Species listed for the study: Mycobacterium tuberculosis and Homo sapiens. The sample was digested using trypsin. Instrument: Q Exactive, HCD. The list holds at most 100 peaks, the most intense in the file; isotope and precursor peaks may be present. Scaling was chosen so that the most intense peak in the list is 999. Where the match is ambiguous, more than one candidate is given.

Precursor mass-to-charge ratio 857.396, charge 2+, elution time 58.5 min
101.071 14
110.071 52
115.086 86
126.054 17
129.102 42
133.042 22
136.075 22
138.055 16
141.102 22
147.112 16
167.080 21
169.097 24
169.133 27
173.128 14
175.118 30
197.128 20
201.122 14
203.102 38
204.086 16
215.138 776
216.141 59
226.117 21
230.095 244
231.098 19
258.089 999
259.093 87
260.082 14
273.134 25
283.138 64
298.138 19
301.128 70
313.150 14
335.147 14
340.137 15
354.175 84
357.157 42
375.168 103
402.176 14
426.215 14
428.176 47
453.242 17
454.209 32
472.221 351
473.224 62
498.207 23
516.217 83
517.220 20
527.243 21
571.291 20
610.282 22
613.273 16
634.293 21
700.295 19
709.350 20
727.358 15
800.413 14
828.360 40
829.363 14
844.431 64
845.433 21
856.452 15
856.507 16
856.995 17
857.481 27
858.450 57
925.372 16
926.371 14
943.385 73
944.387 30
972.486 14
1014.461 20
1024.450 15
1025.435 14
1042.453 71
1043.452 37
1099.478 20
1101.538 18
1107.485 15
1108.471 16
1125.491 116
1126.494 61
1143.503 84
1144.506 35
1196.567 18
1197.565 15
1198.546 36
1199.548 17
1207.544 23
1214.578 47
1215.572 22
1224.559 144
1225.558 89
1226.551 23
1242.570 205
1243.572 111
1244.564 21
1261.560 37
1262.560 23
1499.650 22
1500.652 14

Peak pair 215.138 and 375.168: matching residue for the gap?
Taking the difference yields 160.030, in agreement with cysteine (C) with carbamidomethylation, residue mass 160.031.

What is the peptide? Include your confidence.
HYTNPSQDVTVPC(cam)PV (very strong, 99%)

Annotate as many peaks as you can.
y2 at 215.138, y3 at 375.168, y4 at 472.221, y5 at 571.291, b2 at 301.128, b3 at 402.176, b4 at 516.217, b5 at 613.273, b6 at 700.295, b7 at 828.360, b8 at 943.385, b9 at 1042.453, b10 at 1143.503, b11 at 1242.570, b13 at 1499.650, y2-H2O at 197.128, y3-H2O at 357.157, y4-H2O at 454.209, b4-H2O at 498.207, b8-H2O at 925.372, b9-H2O at 1024.450, b9-NH3 at 1025.435, b10-H2O at 1125.491, b11-H2O at 1224.559, a2 at 273.134, a9 at 1014.461, a11 at 1214.578, int(VT-CO) at 173.128, int(VT) at 201.122, int(PC(cam)-CO) at 230.095, int(PC(cam)) at 258.089, int(TNP) at 313.150, int(PSQD) at 428.176, int(PSQDV) at 527.243, immonium Q at 101.071, immonium H at 110.071, immonium C(cam) at 133.042, immonium Y at 136.075, y2 M+1 at 216.141, int(PC(cam)-CO) M+1 at 231.098, int(PC(cam)) M+1 at 259.093, y4 M+1 at 473.224, b4 M+1 at 517.220, b7 M+1 at 829.363, b8-H2O M+1 at 926.371, b8 M+1 at 944.387, b9 M+1 at 1043.452, b10-H2O M+1 at 1126.494, b10 M+1 at 1144.506, a11 M+1 at 1215.572, b11-H2O M+1 at 1225.558, b11-H2O M+2 at 1226.551, b11 M+1 at 1243.572, b13 M+1 at 1500.652

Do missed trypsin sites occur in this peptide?
Zero missed sites.

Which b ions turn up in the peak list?
b2, b3, b4, b5, b6, b7, b8, b9, b10, b11 and b13.

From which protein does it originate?
Immunoglobulin heavy constant alpha 1 (IGHA1, P01876, Homo sapiens), residues 89 to 103.